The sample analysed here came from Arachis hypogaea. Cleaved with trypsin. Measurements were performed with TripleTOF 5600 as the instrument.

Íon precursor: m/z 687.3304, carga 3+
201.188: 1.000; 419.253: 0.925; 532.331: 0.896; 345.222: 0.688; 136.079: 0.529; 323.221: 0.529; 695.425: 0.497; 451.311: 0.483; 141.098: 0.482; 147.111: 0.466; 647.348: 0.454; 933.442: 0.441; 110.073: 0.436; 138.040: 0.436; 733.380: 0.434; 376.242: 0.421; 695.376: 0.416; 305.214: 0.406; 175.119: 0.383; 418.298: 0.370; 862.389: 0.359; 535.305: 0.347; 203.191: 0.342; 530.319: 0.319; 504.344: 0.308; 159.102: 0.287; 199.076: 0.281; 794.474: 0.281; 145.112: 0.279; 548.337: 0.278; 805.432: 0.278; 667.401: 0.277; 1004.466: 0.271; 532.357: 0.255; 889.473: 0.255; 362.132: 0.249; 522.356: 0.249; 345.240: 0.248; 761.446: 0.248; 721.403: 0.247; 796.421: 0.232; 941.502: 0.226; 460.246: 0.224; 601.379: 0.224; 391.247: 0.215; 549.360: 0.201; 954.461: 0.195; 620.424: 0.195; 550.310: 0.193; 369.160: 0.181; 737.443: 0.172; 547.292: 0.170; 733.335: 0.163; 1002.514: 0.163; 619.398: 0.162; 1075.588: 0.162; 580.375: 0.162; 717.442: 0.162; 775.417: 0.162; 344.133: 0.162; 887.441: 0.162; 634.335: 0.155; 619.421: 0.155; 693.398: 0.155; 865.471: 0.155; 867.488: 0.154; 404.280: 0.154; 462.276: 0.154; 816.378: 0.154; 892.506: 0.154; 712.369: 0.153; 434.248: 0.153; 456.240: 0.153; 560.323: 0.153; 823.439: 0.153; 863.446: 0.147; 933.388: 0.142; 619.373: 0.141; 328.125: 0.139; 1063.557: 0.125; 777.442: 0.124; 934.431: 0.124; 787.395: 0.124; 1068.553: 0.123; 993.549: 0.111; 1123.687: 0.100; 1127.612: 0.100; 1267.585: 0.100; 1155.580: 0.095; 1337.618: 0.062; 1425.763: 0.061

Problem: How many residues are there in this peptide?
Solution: Number of residues: 16.

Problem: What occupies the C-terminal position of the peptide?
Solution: The residue is arginine (R).

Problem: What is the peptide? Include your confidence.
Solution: [+304.2054]-NLYVM[+15.9949]DAAEGESN[+0.9840]GLR
Certainty: firm, 99%

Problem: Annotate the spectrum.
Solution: {"175.119": "y1", "305.214": "intact tag", "345.222": "y3", "419.253": "b1", "460.246": "y4", "504.344": "a2", "532.331": "b2", "547.292": "y5", "667.401": "a3", "733.335": "y7", "777.442": "b4-NH3", "794.474": "b4", "862.389": "y8", "933.442": "y9", "941.502": "b5", "1004.466": "y10"}

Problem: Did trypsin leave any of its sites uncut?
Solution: No site was missed.